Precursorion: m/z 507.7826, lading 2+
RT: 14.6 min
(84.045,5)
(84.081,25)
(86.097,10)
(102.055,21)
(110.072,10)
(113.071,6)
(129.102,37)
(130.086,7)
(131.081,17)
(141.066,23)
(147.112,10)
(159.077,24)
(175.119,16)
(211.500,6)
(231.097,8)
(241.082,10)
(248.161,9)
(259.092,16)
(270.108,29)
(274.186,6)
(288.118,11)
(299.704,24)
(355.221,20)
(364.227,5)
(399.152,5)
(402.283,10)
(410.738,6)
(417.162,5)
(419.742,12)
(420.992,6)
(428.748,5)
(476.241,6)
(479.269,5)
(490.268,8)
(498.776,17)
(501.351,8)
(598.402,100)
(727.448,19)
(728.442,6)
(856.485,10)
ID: GTEEPVKVR [very strong]
Modifications: none
Bond coverage: 8 of 8
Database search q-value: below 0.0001
Observed mass: 1013.551 Da
Labelled peaks: 84.045 -> Imm-E-H2O | 84.081 -> Imm-K-NH3 | 102.055 -> Imm-E | 131.081 -> a(2) | 141.066 -> b(2)-H2O | 159.077 -> b(2) | 175.119 -> y(1) | 231.097 -> internal TE | 241.082 -> internal EE-H2O | 259.092 -> internal EE | 270.108 -> b(3)-H2O | 274.186 -> y(2) | 288.118 -> b(3) | 299.704 -> y(5)^2+ | 355.221 -> y(6)-H2O^2+ | 364.227 -> y(6)^2+ | 399.152 -> b(4)-H2O | 402.283 -> y(3) | 417.162 -> b(4) | 419.742 -> y(7)-H2O^2+ | 428.748 -> y(7)^2+ | 479.269 -> y(8)^2+ | 498.776 -> precursor-H2O^2+ | 501.351 -> y(4) | 598.402 -> y(5) | 727.448 -> y(6) | 856.485 -> y(7)

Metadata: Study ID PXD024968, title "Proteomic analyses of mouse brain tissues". Sampled organism(s): Mus musculus. The protein sample was treated with trypsin for digestion. How were the spectra acquired? On Q Exactive HF, using HCD.